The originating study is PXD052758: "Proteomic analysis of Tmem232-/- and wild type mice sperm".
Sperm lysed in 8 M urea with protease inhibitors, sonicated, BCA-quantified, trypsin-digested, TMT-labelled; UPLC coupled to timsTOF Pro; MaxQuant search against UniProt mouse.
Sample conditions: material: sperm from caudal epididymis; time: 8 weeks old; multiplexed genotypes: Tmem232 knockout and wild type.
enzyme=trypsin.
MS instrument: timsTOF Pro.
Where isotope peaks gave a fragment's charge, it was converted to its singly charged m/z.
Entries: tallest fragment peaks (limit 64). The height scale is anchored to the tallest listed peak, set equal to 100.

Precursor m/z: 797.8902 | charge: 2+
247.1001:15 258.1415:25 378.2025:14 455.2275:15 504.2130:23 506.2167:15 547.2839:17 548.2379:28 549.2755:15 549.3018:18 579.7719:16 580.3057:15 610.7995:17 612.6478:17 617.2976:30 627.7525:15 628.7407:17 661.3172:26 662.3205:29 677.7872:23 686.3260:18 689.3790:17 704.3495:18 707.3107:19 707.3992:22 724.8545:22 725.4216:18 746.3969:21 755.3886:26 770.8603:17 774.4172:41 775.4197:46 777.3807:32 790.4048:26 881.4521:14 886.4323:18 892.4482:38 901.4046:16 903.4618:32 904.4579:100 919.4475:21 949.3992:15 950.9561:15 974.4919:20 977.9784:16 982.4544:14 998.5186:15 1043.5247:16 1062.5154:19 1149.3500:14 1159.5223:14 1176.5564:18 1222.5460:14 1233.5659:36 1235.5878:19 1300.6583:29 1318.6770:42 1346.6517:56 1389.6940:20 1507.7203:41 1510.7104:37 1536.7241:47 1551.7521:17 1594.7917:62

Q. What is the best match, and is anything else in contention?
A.
* RFDEILEASDGIMV (0.99)

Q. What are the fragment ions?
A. [(1346.6517, "b12"), (774.4172, "b6"), (1233.5659, "b11"), (903.4618, "b7"), (617.2976, "b11 2+"), (548.2379, "b4"), (661.3172, "b5"), (974.4919, "b8"), (886.4323, "b7-NH3"), (1176.5564, "b10"), (579.7719, "b10-H2O 2+"), (1043.5247, "b9-H2O"), (1159.5223, "b10-NH3")]

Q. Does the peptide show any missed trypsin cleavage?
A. The count is 1, after R1.

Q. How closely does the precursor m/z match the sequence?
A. Calculation gives m/z 797.8927, hence an error of -3.1 ppm.

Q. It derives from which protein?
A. Pyruvate kinase PKM (Pkm, P52480), residues 279 to 292.

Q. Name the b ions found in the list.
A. b4, b5, b6, b7, b8, b10, b11 and b12.